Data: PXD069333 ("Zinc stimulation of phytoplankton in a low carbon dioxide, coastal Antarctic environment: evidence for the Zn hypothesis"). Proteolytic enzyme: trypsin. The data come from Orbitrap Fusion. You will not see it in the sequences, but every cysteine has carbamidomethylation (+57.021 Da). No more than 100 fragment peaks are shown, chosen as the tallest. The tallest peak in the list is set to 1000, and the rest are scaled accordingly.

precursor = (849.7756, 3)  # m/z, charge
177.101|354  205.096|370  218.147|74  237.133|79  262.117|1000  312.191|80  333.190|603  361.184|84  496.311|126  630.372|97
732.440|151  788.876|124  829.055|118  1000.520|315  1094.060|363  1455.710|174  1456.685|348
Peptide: GFGVPTLIAVHPENDPTGDGLEIAK (confidence 90%)
Modified residues: none
Monoisotopic mass: 2546.3017 Da
Error: +1.3 ppm
Bonds covered: 7 of 24
Stretches of unproven order: G1-F2, P5-H11, P12-D15, P16-D19, G20-I23, A24-K25
Assigned peaks: 177.101: a2 | 205.096: b2 | 218.147: y2 | 237.133: internal-VH | 262.117: b3 | 312.191: internal-PTL | 333.190: a4 | 361.184: b4 | 496.311: internal-PTLIA | 630.372: y6 | 1000.520: y10 | 1094.060: y21^2+ | 1455.710: y14